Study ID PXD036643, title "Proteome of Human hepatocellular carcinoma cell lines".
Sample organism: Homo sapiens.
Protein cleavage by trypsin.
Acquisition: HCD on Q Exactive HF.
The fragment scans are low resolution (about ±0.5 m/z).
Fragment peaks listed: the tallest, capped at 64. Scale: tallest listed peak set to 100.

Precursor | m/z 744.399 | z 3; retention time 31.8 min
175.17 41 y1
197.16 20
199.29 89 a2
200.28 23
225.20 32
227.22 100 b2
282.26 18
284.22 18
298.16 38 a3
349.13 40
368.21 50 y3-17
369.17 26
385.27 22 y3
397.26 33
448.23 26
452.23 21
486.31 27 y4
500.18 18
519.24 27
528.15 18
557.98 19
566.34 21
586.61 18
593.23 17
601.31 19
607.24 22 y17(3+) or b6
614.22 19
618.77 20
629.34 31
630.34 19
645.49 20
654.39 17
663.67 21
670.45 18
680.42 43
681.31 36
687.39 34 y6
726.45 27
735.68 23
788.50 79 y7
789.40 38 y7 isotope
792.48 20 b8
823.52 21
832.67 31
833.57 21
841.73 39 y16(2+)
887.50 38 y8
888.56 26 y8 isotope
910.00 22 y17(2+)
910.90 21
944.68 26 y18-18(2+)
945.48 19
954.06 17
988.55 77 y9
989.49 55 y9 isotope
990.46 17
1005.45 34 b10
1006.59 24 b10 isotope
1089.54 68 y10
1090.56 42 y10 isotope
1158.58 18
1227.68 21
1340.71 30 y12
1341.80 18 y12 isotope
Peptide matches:
1. LLVSHGANVNHTTVTNSTPLR, probability 0.99
PTMs: none
Elemental formula: C95H159N31O31
Calculated monoisotopic mass: 2230.1818 Da
Matched intensity: 54%
Backbone bonds with an ion: 14 of 20
Protein match: Protein fem-1 homolog B (FEM1B, Q9UK73)
Protein's organism: Homo sapiens
Precursor neutral mass: 2230.175 Da
Stretches of unproven order: V3-S4, G6-N8, N16-S17, P19-L20